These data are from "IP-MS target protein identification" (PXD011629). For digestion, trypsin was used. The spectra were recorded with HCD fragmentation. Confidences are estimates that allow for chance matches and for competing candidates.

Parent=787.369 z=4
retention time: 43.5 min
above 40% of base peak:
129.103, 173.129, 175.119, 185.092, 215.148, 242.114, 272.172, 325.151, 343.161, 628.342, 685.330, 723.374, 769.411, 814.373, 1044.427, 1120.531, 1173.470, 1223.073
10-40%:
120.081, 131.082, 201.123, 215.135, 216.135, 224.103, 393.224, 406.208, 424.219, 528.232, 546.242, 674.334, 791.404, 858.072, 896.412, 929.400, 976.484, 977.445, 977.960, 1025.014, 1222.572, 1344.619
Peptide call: GTTTVDGAGFGIDRPAELSKEDDEYEAFR - 90%
Mods: none
Monoisotopic mass: 3145.4476 Da
Intensity explained: 49%
Cleavages seen: 12 of 28
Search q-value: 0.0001
Species: Homo sapiens
Precursor neutral mass: 3145.447 Da
What each peak is: imm F 120.081, a2 131.082, int(TV-CO) 173.129, y1 175.119, int(TV) 201.123, int(SK) 216.135, b3-H2O 242.114, b4-H2O 343.161, y3 393.224, y5 685.330, y6 814.373, y23^3 858.072, y24^3 896.412, y7 929.400, y16^2 977.960, y8 1044.427, y19^2 1120.531, y9 1173.470, y21^2 1222.572, y21^2+i 1223.073